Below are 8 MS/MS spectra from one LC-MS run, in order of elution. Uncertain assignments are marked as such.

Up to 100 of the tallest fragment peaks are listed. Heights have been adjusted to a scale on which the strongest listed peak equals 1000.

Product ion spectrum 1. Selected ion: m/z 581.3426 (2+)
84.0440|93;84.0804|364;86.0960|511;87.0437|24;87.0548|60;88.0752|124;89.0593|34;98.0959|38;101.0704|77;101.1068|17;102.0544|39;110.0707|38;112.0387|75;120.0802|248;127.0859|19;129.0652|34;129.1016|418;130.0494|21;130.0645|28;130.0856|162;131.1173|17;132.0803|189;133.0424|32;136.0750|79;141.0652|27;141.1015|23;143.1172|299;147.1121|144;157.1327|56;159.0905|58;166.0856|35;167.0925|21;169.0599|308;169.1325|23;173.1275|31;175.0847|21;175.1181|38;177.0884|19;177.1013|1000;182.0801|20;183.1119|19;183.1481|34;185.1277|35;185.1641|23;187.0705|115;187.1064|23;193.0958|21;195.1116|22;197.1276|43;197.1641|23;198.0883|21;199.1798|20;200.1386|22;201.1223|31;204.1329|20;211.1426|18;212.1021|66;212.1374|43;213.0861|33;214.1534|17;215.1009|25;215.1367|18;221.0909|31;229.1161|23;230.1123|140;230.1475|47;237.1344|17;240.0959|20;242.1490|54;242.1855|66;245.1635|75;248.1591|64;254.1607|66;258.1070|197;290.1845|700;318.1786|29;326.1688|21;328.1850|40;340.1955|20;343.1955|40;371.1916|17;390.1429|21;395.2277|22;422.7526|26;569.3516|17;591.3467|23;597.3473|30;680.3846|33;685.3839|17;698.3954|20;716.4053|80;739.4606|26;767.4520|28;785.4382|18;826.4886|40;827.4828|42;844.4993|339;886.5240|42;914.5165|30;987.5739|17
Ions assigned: 84.0804 (imm(K-17)), 86.0960 (imm(L/I)), 101.1068 (imm(K)), 120.0802 (imm(F)), 129.1016 (y1-18), 130.0856 (y1-17), 147.1121 (y1), 169.1325 (PV-28 internal), 177.1013 (a1), 183.1481 (LP-28 internal), 197.1276 (PV internal), 211.1426 (LP internal), 230.1475 (y2-18), 248.1591 (y2), 254.1607 (PR internal), 290.1845 (a2), 318.1786 (b2), 395.2277 (y3), 422.7526 (y7^2+), 591.3467 (y5), 597.3473 (PRPVF internal), 698.3954 (PRPVFT internal), 739.4606 (a6), 767.4520 (b6), 826.4886 (y7-18), 844.4993 (y7), 886.5240 (a7), 914.5165 (b7)
Peptide: [Carbamidomethyl]-FLPRPVFTK
ID confidence: 0.40
Close rivals: another sequence or form (confidence 0.60)

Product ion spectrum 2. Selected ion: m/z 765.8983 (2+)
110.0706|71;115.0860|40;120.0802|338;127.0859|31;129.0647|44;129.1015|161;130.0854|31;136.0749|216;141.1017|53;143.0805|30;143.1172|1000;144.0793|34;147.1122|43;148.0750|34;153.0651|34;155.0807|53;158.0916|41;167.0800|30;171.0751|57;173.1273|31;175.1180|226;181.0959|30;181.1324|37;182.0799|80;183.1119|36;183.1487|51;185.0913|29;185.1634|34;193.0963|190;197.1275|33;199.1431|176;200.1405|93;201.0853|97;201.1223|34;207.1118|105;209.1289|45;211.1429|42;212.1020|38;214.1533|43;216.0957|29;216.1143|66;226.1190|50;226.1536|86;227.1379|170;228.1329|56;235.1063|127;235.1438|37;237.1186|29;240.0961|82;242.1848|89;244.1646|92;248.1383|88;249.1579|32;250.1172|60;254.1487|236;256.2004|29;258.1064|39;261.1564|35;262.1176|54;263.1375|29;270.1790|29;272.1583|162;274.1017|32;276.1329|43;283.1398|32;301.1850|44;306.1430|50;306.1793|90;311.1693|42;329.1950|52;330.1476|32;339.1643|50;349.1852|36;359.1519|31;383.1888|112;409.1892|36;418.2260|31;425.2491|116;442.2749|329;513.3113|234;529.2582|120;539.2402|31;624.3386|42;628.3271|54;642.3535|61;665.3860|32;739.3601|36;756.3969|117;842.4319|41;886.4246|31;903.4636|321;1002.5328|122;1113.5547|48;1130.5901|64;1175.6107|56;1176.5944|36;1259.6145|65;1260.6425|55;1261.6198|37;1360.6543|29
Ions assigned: 120.0802 (imm(F)), 127.0859 (PG-28 internal), 143.1172 (a1), 155.0807 (PG internal), 158.0916 (y1-17), 175.1180 (y1), 201.0853 (EA internal), 226.1190 (APG internal), 228.1329 (QV internal), 240.0961 (EQ-18 internal), 244.1646 (a2), 254.1487 (b2-18), 258.1064 (EQ internal), 262.1176 (FN internal), 272.1583 (b2), 359.1519 (TEQ internal), 383.1888 (b3-18), 425.2491 (y4-17), 442.2749 (y4), 513.3113 (y5), 529.2582 (b4), 624.3386 (y6-18), 628.3271 (b5), 642.3535 (y6), 756.3969 (y7), 903.4636 (y8), 1002.5328 (y9), 1113.5547 (y10-17), 1130.5901 (y10)
Peptide: [Carbamidomethyl]-LTEQVFNEAPGIR
ID confidence: 0.75
Close rivals: another sequence or form (confidence 0.25)

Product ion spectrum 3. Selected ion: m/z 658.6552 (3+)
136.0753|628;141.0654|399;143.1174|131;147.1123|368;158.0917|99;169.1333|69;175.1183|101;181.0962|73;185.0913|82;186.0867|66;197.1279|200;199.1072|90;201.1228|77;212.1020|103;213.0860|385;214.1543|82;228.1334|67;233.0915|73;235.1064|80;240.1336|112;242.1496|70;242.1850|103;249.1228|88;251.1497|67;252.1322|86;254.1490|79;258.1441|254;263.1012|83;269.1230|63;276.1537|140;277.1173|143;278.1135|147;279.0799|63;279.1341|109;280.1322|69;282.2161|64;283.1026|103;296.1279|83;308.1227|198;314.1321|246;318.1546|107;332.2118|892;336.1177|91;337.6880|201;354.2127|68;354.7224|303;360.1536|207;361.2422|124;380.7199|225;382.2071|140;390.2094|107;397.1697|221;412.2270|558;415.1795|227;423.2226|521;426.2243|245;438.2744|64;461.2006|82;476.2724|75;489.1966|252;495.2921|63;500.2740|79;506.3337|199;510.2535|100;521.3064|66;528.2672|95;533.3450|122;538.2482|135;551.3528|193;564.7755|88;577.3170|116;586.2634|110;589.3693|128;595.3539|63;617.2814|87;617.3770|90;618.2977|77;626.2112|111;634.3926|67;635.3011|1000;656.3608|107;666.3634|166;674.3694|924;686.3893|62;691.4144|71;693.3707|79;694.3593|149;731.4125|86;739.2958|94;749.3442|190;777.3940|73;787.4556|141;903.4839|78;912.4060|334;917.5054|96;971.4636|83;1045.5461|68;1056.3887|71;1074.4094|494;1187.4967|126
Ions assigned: 136.0753 (imm(Y)), 147.1123 (y1), 242.1850 (y2-18), 308.1227 (a2), 314.1321 (PTD internal), 336.1177 (b2), 337.6880 (y6^2+), 361.2422 (y3), 415.1795 (PTDT internal), 476.2724 (y4), 528.2672 (PTDTI internal), 577.3170 (y5), 586.2634 (b4), 656.3608 (y6-18), 674.3694 (y6), 787.4556 (y7), 1056.3887 (b9-18), 1074.4094 (b9), 1187.4967 (b10)
Peptide: [Carbamidomethyl]-DYLHGDNSDIIPTDTIK
ID confidence: 0.65
Close rivals: another sequence or form (confidence 0.35)

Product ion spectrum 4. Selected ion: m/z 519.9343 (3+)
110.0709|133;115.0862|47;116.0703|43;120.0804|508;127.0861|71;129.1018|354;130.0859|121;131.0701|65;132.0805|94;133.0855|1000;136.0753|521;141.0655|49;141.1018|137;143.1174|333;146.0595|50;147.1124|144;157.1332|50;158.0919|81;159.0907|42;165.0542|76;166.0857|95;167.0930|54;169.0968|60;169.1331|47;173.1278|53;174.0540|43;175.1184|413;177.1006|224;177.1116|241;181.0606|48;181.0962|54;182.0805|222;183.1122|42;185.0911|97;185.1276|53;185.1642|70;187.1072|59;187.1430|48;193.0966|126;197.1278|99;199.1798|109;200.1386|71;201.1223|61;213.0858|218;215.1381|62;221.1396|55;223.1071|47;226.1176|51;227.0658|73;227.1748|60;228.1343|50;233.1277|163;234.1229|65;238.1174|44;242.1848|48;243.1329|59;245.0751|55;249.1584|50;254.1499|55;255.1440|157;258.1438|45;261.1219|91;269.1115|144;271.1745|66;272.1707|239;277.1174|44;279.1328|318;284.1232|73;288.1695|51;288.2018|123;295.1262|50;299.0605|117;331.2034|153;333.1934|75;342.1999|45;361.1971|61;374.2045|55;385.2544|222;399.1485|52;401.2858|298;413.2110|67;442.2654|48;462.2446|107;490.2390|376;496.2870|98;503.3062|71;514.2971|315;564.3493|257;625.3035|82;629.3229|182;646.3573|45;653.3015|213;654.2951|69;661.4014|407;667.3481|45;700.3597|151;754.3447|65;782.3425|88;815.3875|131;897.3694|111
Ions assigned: 120.0804 (imm(F)), 158.0919 (y1-17), 175.1184 (y1), 177.1006 (a1), 255.1440 (y2-17), 272.1707 (y2), 284.1232 (APD internal), 333.1934 (b2), 385.2544 (y3), 399.1485 (PDAD internal), 442.2654 (KLEA internal), 496.2870 (y4-18), 514.2971 (y4), 629.3229 (y5), 646.3573 (b5), 700.3597 (y6), 815.3875 (y7)
Peptide: [Carbamidomethyl]-FKLEAPDADELPR
ID confidence: 0.75
Close rivals: another sequence or form (confidence 0.25)

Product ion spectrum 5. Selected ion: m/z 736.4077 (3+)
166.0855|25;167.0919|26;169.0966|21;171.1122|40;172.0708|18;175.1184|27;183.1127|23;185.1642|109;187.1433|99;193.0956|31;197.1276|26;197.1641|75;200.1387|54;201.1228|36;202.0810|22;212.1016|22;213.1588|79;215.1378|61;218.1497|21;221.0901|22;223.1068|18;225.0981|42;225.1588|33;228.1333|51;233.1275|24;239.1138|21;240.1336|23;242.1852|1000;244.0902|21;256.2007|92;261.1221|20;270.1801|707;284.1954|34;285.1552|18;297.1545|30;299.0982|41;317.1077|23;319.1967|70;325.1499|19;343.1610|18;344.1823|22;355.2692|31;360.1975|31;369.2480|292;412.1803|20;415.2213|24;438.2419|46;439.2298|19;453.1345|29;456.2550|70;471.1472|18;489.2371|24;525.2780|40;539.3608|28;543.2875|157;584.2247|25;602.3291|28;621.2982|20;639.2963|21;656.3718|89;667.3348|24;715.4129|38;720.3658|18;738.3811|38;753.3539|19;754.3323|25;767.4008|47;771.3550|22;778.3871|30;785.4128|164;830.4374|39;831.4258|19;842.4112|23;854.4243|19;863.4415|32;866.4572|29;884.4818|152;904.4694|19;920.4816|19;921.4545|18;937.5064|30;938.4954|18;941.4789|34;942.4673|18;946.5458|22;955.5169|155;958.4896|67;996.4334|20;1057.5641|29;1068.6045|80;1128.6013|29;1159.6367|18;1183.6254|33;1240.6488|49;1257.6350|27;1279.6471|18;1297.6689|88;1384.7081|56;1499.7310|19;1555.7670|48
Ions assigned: 171.1122 (IG internal), 172.0708 (GN internal), 185.1642 (IV-28 internal), 200.1387 (y2-18), 201.1228 (y2-17), 202.0810 (NS internal), 213.1588 (IV internal), 218.1497 (y2), 225.0981 (SH internal), 228.1333 (GIG internal), 239.1138 (HT internal), 242.1852 (a2), 270.1801 (b2), 284.1954 (IGI internal), 285.1552 (IGN internal), 317.1077 (SGGD internal), 319.1967 (y3), 343.1610 (GGDL internal), 369.2480 (b3), 438.2419 (y4-18), 439.2298 (y4-17), 456.2550 (y4), 525.2780 (y5-18), 543.2875 (y5), 656.3718 (y6), 767.4008 (y7-18), 778.3871 (y16^2+), 785.4128 (y7), 863.4415 (y18^2+), 884.4818 (y8), 937.5064 (y9-18), 938.4954 (y9-17), 955.5169 (y9), 1068.6045 (y10), 1183.6254 (y11), 1240.6488 (y12), 1297.6689 (y13), 1384.7081 (y14), 1555.7670 (y16)
Peptide: [Carbamidomethyl]-VIVIGIGNSGGDLAVEISHTAK
ID confidence: 0.75
Close rivals: another sequence or form (confidence 0.25)

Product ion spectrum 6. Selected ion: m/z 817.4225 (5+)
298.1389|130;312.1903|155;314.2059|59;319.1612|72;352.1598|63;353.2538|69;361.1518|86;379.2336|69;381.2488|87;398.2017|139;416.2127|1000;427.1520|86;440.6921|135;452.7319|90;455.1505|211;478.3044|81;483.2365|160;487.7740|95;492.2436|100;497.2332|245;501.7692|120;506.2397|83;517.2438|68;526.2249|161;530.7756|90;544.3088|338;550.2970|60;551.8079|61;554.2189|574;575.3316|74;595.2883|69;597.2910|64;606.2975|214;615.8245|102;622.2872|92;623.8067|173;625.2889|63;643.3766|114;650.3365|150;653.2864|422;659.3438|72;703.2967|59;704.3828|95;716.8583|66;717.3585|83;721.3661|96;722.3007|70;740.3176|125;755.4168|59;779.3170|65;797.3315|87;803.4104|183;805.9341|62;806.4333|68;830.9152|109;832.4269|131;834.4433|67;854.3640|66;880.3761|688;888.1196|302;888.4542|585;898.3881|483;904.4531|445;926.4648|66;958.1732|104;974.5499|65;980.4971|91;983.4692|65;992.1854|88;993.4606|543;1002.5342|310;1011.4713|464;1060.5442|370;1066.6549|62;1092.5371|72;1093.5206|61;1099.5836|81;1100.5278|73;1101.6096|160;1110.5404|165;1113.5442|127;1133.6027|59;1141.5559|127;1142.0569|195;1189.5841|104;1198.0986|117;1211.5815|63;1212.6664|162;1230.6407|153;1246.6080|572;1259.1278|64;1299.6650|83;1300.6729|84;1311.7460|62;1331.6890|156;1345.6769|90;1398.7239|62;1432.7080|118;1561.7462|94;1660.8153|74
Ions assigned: -
Peptide: unassigned

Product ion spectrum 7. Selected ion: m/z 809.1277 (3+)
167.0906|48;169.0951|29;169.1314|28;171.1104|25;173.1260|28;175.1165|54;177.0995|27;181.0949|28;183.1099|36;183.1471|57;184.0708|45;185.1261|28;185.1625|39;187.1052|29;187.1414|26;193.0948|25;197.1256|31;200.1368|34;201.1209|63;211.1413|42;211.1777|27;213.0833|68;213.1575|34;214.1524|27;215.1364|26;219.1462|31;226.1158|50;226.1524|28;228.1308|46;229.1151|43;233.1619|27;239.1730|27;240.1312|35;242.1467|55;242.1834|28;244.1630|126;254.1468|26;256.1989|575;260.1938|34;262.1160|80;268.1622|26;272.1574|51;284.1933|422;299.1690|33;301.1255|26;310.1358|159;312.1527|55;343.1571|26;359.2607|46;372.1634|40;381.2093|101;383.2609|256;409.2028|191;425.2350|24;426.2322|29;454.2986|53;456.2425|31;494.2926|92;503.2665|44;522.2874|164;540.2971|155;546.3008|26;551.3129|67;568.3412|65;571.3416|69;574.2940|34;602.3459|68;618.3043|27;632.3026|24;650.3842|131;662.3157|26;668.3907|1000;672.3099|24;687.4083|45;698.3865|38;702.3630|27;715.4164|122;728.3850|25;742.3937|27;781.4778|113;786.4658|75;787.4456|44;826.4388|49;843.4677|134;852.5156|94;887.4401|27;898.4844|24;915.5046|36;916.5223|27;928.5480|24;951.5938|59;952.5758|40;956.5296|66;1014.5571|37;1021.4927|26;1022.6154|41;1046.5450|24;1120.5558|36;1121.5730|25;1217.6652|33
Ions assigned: 171.1104 (b1), 183.1471 (IP-28 internal), 185.1261 (AI internal), 185.1625 (LV-28 internal), 211.1413 (IP internal), 213.0833 (PD internal), 213.1575 (LV internal), 228.1308 (VAG internal), 242.1467 (AGI internal), 242.1834 (y2-18), 256.1989 (a2), 260.1938 (y2), 262.1160 (FN internal), 284.1933 (b2), 301.1255 (NW internal), 310.1358 (PPD internal), 312.1527 (PDV internal), 359.2607 (y3), 372.1634 (NWA internal), 383.2609 (b3), 409.2028 (PPDV internal), 425.2350 (PDVL internal), 454.2986 (b4), 522.2874 (PPDVL internal), 568.3412 (b6), 571.3416 (y5), 650.3842 (y6-18), 668.3907 (y6), 715.4164 (b7), 781.4778 (y7), 786.4658 (b8), 843.4677 (b9), 852.5156 (y8), 951.5938 (y9), 1022.6154 (y10), 1217.6652 (b12)
Peptide: [Carbamidomethyl]-ILVAGGFAGIFNWAVAIPPDVLK
ID confidence: 0.90

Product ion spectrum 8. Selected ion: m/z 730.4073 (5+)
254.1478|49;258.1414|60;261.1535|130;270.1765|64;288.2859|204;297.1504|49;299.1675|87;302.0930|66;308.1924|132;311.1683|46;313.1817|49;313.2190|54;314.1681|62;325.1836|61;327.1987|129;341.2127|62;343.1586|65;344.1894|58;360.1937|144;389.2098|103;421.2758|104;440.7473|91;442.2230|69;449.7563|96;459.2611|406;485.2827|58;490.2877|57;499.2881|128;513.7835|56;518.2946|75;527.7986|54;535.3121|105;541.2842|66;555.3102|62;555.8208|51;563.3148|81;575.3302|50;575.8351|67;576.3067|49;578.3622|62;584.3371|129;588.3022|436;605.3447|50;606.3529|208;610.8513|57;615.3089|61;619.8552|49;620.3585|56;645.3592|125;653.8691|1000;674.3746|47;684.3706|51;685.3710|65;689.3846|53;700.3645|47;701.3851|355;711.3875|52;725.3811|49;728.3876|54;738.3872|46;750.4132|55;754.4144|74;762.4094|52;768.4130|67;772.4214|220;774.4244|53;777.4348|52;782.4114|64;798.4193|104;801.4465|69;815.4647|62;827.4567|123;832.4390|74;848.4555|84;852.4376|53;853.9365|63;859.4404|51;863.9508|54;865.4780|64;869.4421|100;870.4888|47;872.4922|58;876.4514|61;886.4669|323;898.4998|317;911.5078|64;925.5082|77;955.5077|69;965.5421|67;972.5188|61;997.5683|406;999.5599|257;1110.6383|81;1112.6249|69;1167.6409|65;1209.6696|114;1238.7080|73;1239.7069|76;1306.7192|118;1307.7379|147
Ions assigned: 270.1765 (VAV internal), 299.1675 (LNA internal), 302.0930 (DEG internal), 308.1924 (LPP internal), 314.1681 (VVD internal), 327.1987 (GAVV internal), 341.2127 (ILN internal), 343.1586 (DVQ internal), 360.1937 (y3), 421.2758 (LPPI internal), 440.7473 (b10-18^2+), 442.2230 (VDVQ internal), 449.7563 (b10^2+), 459.2611 (y4), 490.2877 (b11-18^2+), 499.2881 (b11^2+), 555.8208 (b12^2+), 575.3302 (b13-18^2+), 575.8351 (b13-18^2+ isotope), 584.3371 (b13^2+), 588.3022 (y5), 605.3447 (y11^2+), 606.3529 (PPILNA internal), 610.8513 (b14-18^2+), 615.3089 (b7), 619.8552 (b14^2+), 620.3585 (b14^2+ isotope), 645.3592 (y12-17^2+), 653.8691 (y12^2+), 701.3851 (y6), 728.3876 (b8), 754.4144 (y7-18), 772.4214 (y7), 827.4567 (b9), 852.4376 (y16-17^2+), 869.4421 (y8-17), 886.4669 (y8), 898.4998 (b10), 997.5683 (b11), 1110.6383 (b12), 1112.6249 (y10), 1209.6696 (y11), 1238.7080 (b14), 1239.7069 (b14 isotope), 1306.7192 (y12)
Peptide: AGATTGRIVAVIGAVVDVQFDEGLPPILNALEVQGR with an M+2 precursor
ID confidence: 0.55
Close rivals: AGTATGRIVAVIGAVVDVQFDEGLPPILNALEVQGR with an M+2 precursor (confidence 0.35)

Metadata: Conditions of this sample: genotype: wild type. Protease used: trypsin. The fragments were produced by HCD.